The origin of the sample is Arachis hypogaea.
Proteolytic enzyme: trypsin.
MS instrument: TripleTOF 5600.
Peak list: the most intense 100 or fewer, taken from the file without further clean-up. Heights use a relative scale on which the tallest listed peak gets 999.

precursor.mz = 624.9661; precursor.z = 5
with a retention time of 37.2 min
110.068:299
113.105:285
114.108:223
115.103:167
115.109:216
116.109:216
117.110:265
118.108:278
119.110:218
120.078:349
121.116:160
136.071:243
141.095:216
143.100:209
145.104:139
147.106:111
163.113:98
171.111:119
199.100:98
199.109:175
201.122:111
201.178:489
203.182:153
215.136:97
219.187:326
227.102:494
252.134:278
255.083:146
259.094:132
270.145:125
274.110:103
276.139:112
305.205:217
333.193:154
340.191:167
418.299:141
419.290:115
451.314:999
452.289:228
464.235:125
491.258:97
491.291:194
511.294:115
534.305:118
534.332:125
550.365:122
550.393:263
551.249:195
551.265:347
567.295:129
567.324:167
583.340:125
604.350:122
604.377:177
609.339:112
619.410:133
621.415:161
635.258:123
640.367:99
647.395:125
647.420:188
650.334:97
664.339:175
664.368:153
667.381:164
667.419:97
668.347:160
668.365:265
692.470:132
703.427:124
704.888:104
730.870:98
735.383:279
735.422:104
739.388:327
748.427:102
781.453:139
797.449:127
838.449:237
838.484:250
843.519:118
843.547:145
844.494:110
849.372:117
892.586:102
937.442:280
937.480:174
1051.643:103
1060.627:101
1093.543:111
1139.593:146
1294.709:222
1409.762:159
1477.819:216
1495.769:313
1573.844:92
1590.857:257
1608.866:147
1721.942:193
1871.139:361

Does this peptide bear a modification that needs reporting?
Reportable modification: yes; an iTRAQ 8-plex tag on the N-terminus and an iTRAQ 8-plex tag on K25.

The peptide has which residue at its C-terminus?
Lysine, i.e. K.

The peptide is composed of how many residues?
The peptide has 25 residues.

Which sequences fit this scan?
[iTRAQ8plex]-ATGLPVHANENSIIPEIPATVAAVK[iTRAQ8plex] (near certain, 99%)

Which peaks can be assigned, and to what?
110.068 is imm(H), 113.105 is reporter ion, 114.108 is reporter ion, 115.103 is reporter ion, 115.109 is reporter ion, 116.109 is reporter ion, 117.110 is reporter ion, 118.108 is reporter ion, 119.110 is reporter ion, 121.116 is reporter ion, 252.134 is internal PAT-18, 270.145 is internal PAT, 451.314 is y1, 550.393 is y2, 583.340 is b9^2, 619.410 is a4, 621.415 is y3, 647.395 is b4, 692.470 is y4, 704.888 is b11^2, 739.388 is b12-18^2, 843.519 is b6, 892.586 is y6, 1294.709 is b10, 1495.769 is b12, 1590.857 is b13-18, 1608.866 is b13, 1721.942 is b14

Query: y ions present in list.
y1, y2, y3, y4 and y6.

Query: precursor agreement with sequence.
A theoretical m/z of 624.9634 puts the error at +4.4 ppm.